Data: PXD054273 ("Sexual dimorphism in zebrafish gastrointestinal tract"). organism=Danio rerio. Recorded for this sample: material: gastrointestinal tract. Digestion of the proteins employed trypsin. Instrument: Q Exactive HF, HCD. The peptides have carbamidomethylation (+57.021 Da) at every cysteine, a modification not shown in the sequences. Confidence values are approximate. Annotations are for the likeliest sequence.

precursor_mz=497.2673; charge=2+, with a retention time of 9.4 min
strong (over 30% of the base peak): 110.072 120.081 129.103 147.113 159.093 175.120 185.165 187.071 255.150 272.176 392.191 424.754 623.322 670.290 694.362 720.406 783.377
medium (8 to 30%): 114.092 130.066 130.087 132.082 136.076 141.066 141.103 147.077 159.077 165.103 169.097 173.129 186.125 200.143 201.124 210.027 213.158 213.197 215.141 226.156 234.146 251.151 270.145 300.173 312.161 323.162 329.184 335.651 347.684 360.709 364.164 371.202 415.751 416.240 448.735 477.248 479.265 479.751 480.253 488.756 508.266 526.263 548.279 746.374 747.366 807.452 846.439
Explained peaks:
ion	m/z
immonium H	110.072
y1-H2O	129.103
y1-NH3	130.087
y1	147.113
immonium W	159.093
y2	234.146
a2	272.176
b2	300.173
y6 2+	347.684
y3	371.202
p-NH3 2+	488.756
y4	508.266
b5	623.322
y6	694.362
y7	807.452
Possible identities:
* WLSVHHSK (0.99)
Modified residues: none
Chemical formula: C46H68N14O11
From protein: Sushi domain-containing protein 2 isoform X1 (susd2, A0AC58JNN6)
Position in protein: 136-143
Organism: Danio rerio
Order taken from the database: S3-V4